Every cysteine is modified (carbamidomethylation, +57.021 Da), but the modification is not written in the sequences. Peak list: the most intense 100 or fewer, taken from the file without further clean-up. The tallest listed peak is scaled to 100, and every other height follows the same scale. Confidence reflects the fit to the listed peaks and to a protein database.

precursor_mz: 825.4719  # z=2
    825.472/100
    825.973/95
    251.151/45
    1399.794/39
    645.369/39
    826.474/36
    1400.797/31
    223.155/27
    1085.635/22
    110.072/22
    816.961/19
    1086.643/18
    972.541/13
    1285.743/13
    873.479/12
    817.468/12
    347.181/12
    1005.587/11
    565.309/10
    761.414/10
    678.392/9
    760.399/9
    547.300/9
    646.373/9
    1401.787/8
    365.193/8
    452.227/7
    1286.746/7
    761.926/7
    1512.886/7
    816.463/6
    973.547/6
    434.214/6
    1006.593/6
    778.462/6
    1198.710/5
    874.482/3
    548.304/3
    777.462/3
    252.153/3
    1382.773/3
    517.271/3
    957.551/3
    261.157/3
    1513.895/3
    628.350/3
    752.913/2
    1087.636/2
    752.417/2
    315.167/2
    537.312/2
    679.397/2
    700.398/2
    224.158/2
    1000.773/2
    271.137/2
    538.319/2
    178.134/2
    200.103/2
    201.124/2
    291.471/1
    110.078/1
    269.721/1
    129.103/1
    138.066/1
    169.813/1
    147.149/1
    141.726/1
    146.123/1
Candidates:
  HLNSILVLDLRDNK (confidence 0.99)
PTMs: none
Monoisotopic mass: 1648.9261 Da
Bond coverage: 11 of 13
Protein match: Leucine-rich repeat-containing protein 40 (LRRC40, Q9H9A6)
Protein's organism: Homo sapiens
Residues whose order the peaks leave open: L10-D12
Ions assigned: 261.16 [y2], 645.37 [y5], 760.40 [y6], 873.48 [y7], 972.54 [y8], 1085.64 [y9], 1198.71 [y10], 1285.74 [y11], 1399.79 [y12], 700.40 [y12^2], 1512.89 [y13], 251.15 [b2], 365.19 [b3], 452.23 [b4], 565.31 [b5], 678.39 [b6], 777.46 [b7], 1005.59 [b9], 752.42 [b13^2], 129.10 [y1-H2O], 628.35 [y5-NH3], 1382.77 [y12-NH3], 347.18 [b3-H2O], 434.21 [b4-H2O], 547.30 [b5-H2O], 223.16 [a2], 537.31 [a5], 816.46 [precursor-H2O^2], 816.96 [precursor-NH3^2], 825.47 [precursor^2], 201.12 [int. SI], 315.17 [int. LNS], 110.07 [immonium H], 224.16 [a2 13C], 252.15 [b2 13C], 548.30 [b5-H2O 13C], 646.37 [y5 13C], 679.40 [b6 13C], 752.91 [b13^2 13C], 817.47 [precursor-NH3^2 13C], 825.97 [precursor^2 13C], 826.47 [precursor^2 13C2], 874.48 [y7 13C], 973.55 [y8 13C], 1006.59 [b9 13C], 1086.64 [y9 13C], 1286.75 [y11 13C], 1400.80 [y12 13C], 1513.90 [y13 13C]

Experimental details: The sample derives from Homo sapiens. Digest: trypsin. These are HCD spectra.